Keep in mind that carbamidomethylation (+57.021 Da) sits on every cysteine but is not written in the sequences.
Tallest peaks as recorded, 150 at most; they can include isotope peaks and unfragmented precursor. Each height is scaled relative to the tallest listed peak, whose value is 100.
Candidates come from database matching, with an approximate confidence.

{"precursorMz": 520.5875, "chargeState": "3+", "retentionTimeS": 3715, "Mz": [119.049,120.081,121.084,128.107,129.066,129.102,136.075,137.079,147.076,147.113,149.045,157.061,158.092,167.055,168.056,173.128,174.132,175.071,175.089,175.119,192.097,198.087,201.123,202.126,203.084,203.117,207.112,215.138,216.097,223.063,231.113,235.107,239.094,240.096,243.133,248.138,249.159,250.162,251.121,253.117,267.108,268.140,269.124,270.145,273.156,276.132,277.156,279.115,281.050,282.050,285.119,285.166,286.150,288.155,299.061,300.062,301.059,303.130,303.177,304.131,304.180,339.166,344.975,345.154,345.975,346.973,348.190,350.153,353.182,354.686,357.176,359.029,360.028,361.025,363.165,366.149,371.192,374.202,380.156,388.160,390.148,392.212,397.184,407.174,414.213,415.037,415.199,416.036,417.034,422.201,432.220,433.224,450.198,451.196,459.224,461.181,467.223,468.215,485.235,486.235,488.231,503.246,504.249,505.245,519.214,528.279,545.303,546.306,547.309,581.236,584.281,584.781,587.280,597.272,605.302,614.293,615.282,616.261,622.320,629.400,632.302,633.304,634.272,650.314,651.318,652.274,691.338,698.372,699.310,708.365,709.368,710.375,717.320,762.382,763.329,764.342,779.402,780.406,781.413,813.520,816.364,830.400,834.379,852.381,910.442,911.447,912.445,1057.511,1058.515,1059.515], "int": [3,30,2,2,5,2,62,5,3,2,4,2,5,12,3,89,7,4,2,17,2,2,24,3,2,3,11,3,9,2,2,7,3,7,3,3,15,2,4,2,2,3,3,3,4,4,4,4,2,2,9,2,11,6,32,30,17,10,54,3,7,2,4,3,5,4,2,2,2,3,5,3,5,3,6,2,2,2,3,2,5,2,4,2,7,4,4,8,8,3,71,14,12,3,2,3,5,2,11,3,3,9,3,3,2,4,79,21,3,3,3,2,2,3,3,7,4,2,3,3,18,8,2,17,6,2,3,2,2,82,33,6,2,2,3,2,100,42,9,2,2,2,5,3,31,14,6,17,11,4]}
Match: SLSSQFMAYIEQR (secure, 99%)
Modifications: none | Chemical formula: C68H106N18O22S | Theoretical neutral mass: 1558.7450 Da | Precursor mass error: -2.8 ppm | Share of listed intensity explained: 79% | Cleavages seen: 10 of 12 | Taxon: Homo sapiens
Interpreted peaks: F immonium (120.081), F immonium isotope (121.084), Y immonium (136.075), Y immonium isotope (137.079), SS-CO internal (147.076), SS-H2O internal (157.061), y(1)-NH3 (158.092), a(2) (173.128), a(2) isotope (174.132), SS internal (175.071), MA-CO internal (175.089), y(1) (175.119), SQ-H2O internal (198.087), b(2) (201.123), b(2) isotope (202.126), MA internal (203.084), AY-CO internal (207.112), IE-CO internal (215.138), SQ internal (216.097), AY internal (235.107), IE internal (243.133), QF-CO internal (248.138), YI-CO internal (249.159), YI-CO internal isotope (250.162), FM-CO internal (251.121), b(3)-H2O (270.145), y(4)++ (273.156), QF internal (276.132), YI internal (277.156), FM internal (279.115), SSQ-H2O internal (285.119), y(2)-H2O (285.166), y(2)-NH3 (286.150), b(3) (288.155), SSQ internal (303.130), y(2) (303.177), SSQ internal isotope (304.131), y(2) isotope (304.180), SQF-H2O internal (345.154), AYI internal (348.190), FMA internal (350.153), IEQ-H2O internal (353.182), y(5)++ (354.686), b(4)-H2O (357.176), SQF internal (363.165), MAY internal (366.149), IEQ internal (371.192), QFM internal (407.174), y(3)-H2O (414.213), y(3) (432.220), y(3) isotope (433.224), SSQF internal (450.198), b(5)-H2O (485.235), b(5)-H2O isotope (486.235), b(5) (503.246), b(5) isotope (504.249), y(4)-NH3 (528.279), y(4) (545.303), y(4) isotope (546.306), y(4) 2nd isotope (547.309), y(9)-H2O++ (584.281), y(9)-H2O++ isotope (584.781), a(6) (622.320), b(6)-H2O (632.302), b(6)-H2O isotope (633.304), b(6) (650.314), b(6) isotope (651.318), y(5)-NH3 (691.338), y(5) (708.365), y(5) isotope (709.368), y(5) 2nd isotope (710.375), y(6)-NH3 (762.382), y(6) (779.402), y(6) isotope (780.406), y(6) 2nd isotope (781.413), b(8)-H2O (834.379), y(7) (910.442), y(7) isotope (911.447), y(7) 2nd isotope (912.445), y(8) (1057.511), y(8) isotope (1058.515), y(8) 2nd isotope (1059.515)

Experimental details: The analysed material came from Homo sapiens. Fragmented using HCD.